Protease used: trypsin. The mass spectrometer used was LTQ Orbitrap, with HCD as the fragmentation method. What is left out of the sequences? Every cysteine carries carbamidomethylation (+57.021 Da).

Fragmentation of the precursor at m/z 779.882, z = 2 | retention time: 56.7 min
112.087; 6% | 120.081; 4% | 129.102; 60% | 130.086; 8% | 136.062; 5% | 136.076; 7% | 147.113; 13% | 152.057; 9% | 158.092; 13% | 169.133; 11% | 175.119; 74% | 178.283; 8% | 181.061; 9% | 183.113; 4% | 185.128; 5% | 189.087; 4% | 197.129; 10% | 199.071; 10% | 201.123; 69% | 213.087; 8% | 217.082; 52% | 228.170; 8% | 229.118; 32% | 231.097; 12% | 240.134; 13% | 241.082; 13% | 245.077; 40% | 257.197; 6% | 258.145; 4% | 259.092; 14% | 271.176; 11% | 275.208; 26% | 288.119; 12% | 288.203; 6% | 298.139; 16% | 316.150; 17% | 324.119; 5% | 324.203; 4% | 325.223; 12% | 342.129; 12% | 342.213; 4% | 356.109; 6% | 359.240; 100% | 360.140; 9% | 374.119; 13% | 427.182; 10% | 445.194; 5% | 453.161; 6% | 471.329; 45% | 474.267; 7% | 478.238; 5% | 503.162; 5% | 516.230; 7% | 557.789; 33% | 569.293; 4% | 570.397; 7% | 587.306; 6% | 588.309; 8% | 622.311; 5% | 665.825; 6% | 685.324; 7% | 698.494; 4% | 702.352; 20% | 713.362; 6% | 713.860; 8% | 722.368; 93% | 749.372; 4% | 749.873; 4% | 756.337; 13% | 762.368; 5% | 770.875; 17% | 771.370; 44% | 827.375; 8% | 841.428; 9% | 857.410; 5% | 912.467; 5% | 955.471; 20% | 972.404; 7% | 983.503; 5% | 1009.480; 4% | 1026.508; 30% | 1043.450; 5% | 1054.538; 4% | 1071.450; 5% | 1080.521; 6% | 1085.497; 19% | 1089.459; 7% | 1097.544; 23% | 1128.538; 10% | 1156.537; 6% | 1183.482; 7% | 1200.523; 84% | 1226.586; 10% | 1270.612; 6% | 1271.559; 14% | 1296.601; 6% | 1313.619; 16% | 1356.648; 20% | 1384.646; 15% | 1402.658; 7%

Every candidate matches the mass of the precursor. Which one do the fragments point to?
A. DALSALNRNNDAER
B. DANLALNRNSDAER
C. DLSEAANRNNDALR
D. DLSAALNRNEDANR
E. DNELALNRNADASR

C (DLSEAANRNNDALR).

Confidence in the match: 99%
Fragment ions:
mz,ion
112.087,immonium R-NH3
158.092,y1-NH3
175.119,y1
185.128,int. AL
189.087,int. SE-CO
199.071,int. SE-H2O
201.123,a2
217.082,int. SE
229.118,b2
271.176,y2-NH3
288.119,int. SEA
288.203,y2
298.139,b3-H2O
316.150,b3
342.213,y3-NH3
359.240,y3
427.182,b4-H2O
445.194,b4
474.267,y4
478.238,y8-NH3++
516.230,b5
557.789,y10++
588.309,y5
622.311,y11++
665.825,y12++
685.324,y6-NH3
702.352,y6
713.362,y13-H2O++
713.860,y13-NH3++
722.368,y13++
770.875,p-H2O++
771.370,p-NH3++
841.428,y7-NH3
857.410,b8
955.471,y8-NH3
1026.508,y9-NH3
1085.497,b10
1097.544,y10-NH3
1200.523,b11
1226.586,y11-NH3
1271.559,b12
1313.619,y12-NH3
1356.648,a13
1384.646,b13